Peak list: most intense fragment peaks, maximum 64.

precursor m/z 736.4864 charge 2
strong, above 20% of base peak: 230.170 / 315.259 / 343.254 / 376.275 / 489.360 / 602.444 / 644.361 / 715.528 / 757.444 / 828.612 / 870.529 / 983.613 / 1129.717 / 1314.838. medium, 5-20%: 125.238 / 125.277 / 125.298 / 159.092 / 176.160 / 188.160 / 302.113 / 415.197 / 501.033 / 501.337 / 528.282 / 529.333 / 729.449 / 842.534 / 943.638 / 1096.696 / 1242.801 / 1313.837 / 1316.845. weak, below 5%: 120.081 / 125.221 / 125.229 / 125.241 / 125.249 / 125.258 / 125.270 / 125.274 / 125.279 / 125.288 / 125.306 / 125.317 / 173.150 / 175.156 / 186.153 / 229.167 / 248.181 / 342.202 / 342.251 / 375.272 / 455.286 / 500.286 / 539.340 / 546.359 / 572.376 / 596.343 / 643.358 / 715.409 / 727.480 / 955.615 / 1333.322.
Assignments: 376.275 (y1) | 489.360 (y2) | 602.444 (y3) | 715.528 (y4) | 828.612 (y5) | 943.638 (y6) | 1129.717 (y7) | 343.254 (b1) | 529.333 (b2) | 644.361 (b3) | 757.444 (b4) | 870.529 (b5) | 983.613 (b6) | 1096.696 (b7) | 315.259 (a1) | 501.337 (a2) | 729.449 (a4) | 842.534 (a5) | 955.615 (a6) | 727.480 (precursor-H2O++) | 302.113 (internal WD) | 342.202 (internal DLL) | 415.197 (internal WDL) | 455.286 (internal DLLL) | 528.282 (internal WDLL) | 159.092 (W immonium) | 230.170 (tag ion)
Candidates, best first:
* [+229.1629]-LWDLLLLK[+229.1629] (almost certain)
Mods: a TMT 6/10/11-plex tag on the N-terminus and a TMT 6/10/11-plex tag on K8; Molecular formula: C67[13C]8H124N12[15N]2O15; Precursor error: +0.2 ppm; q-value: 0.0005; Protein's organism: Gadus morhua; Measured neutral mass: 1470.958 Da; Order not shown by the fragments: none

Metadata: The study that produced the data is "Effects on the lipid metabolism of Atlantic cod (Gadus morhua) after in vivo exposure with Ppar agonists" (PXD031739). Material from Gadus morhua was analysed. Experimental condition: material: liver. enzyme=trypsin. Fragmentation was carried out by HCD, with Q Exactive as the instrument.